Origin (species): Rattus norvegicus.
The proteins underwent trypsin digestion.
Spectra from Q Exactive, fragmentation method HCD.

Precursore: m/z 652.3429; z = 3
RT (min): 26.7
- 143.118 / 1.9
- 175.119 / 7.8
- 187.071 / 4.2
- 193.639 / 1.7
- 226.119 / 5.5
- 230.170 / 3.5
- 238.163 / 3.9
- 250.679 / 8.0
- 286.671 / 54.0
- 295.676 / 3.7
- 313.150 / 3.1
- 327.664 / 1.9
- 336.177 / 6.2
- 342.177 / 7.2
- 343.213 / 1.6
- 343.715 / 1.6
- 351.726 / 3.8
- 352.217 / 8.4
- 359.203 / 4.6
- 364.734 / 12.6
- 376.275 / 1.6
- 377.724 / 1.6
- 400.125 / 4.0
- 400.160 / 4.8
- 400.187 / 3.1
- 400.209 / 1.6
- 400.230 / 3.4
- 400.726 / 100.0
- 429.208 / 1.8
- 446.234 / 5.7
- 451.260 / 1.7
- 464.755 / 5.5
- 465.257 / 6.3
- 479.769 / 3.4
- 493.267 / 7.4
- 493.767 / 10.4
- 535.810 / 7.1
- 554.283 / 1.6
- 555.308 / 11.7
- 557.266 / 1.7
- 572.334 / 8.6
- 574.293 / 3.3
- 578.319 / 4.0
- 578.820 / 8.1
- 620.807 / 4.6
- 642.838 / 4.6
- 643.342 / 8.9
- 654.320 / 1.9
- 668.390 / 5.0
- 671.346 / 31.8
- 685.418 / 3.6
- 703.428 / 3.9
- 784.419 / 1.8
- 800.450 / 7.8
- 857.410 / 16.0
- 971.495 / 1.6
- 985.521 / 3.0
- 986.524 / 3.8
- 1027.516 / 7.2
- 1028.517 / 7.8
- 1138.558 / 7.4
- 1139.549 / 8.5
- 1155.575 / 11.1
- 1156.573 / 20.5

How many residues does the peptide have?
The peptide is 16 residues long.

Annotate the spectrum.
175.12,y1 +R
359.20,y3 +PS
446.23,y4 +S
574.29,y5 +Q
671.35,y6 +P
336.18,y6++
857.41,y8 +GE
429.21,y8++
1027.52,y10 +GI
1155.58,y11 +Q
193.64,b1++ +(tmt)-R
572.33,b3 +AD
286.67,b3++
685.42,b4 +L
343.21,b4++
800.45,b5 +N(deam)
400.73,b5++
464.76,b6++ +Q
985.52,b7 +G
493.27,b7++
578.32,b9++ +IG
642.84,b10++ +E
342.18,y3-NH3
557.27,y5-NH3
654.32,y6-NH3
327.66,y6-NH3++
555.31,b3-NH3
668.39,b4-NH3
187.07,int AD
226.12,int PQ
313.15,int PQS
230.17,whole tag
465.26,b6++ iso1
1028.52,y10 iso1

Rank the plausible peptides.
(tmt)-RADLN(deam)QGIGEPQSPSR (confidence 0.99)

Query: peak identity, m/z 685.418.
The signal at m/z 685.418 corresponds to b4, namely the first 4 residues (RADL), charge 1+.